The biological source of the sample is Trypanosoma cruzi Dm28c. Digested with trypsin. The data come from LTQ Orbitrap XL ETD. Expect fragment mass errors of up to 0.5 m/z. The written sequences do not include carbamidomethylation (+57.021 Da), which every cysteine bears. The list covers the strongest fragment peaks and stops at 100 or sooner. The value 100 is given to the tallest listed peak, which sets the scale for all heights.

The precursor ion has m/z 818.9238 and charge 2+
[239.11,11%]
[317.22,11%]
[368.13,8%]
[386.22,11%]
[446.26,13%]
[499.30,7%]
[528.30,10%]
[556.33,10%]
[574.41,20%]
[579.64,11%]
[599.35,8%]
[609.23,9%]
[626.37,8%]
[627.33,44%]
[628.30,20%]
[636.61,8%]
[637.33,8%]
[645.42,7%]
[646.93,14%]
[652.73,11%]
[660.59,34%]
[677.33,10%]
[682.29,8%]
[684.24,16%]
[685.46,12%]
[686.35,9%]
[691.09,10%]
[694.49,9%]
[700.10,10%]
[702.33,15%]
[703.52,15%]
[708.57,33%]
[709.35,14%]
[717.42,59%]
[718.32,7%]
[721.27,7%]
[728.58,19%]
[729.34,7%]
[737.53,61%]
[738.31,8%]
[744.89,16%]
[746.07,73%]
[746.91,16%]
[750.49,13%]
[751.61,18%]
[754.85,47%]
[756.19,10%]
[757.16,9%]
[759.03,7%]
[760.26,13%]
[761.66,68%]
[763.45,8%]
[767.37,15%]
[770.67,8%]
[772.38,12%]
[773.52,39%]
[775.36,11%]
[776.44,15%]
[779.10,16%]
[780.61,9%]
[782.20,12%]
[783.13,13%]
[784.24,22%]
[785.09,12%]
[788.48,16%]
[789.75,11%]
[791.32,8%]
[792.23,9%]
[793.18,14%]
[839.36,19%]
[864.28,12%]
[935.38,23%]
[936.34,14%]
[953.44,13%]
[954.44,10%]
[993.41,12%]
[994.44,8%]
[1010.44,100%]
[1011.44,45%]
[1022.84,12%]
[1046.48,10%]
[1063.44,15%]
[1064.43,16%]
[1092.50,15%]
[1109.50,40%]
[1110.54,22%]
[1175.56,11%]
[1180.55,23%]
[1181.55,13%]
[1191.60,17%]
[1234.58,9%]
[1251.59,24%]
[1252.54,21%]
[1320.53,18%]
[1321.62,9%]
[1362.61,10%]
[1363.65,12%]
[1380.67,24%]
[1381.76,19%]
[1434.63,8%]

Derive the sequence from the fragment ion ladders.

Precursor (2+) at m/z 818.9238: neutral mass 1635.833 Da.

y ladder from the C-terminus, baseline water + proton = 19.018:
y(n) 317.22: +298.20 = a gap of unknown composition
y(n) 446.26: +129.04 = E
y(n) 574.41: +128.15 = K/Q
y(n) 702.33: +127.92 = K/Q
y(n) 839.36: +137.03 = H
y(n) 953.44: +114.08 = N
y(n) 1010.44: +57.00 = G
y(n) 1109.50: +99.06 = V
y(n) 1180.55: +71.05 = A
y(n) 1251.59: +71.04 = A
y(n) 1380.67: +129.08 = E
The last y ion falls 256.17 short of MH+, which corresponds to possibly K/Q + K/Q

Here is the b series, read from the N-terminus and starting from a proton (1.007):
b(n) 386.22: +385.21 = a gap of unknown composition
b(n) 528.30: +142.08 = possibly A + A
b(n) 627.33: +99.03 = V
b(n) 684.24: +56.91 = G
b(n) 935.38: +251.14 = tentatively H + N, order unknown
b(n) 1063.44: +128.06 = K/Q
b(n) 1191.60: +128.16 = K/Q
b(n) 1320.53: +128.93 = E
The last b ion falls 298.30 short of MH+ minus water, which corresponds to a gap of unknown composition

Reading, N- to C-terminus: {256.17}EAAVGNH(K/Q)(K/Q)E{298.20} (unresolved stretches are given as masses).

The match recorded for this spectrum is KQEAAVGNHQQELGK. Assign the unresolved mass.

The gap of 256.17 is KQ, calculated 256.154.
The gap of 298.20 is LGK, calculated 298.200.
Whole peptide: calculated 1635.833 Da, measured 1635.833.

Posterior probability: 99%
Identified fragments: b2-H2O (239.11), y3 (317.22), b3-H2O (368.13), b3 (386.22), y4 (446.26), b5 (528.30), y5 (574.41), a6 (599.35), b6-H2O (609.23), y12^2+ (626.37), b6 (627.33), b6 isotope (628.30), b7 (684.24), y6 (702.33), b13^2+ (717.42), b14^2+ or y14-H2O^2+ (746.07), y14^2+ (754.85), y7 (839.36), b9 (935.38), b9 isotope (936.34), y8 (953.44), y8 isotope (954.44), y9-NH3 (993.41), y9-NH3 isotope (994.44), y9 (1010.44), y9 isotope (1011.44), b10-NH3 (1046.48), b10 (1063.44), y10-NH3 (1092.50), y10 (1109.50), y10 isotope (1110.54), y11 (1180.55), y11 isotope (1181.55), b11 (1191.60), y12-NH3 (1234.58), y12 (1251.59), y12 isotope (1252.54), b12 (1320.53), b12 isotope (1321.62), y13-H2O (1362.61), y13-NH3 (1363.65), y13 (1380.67), y13 isotope (1381.76)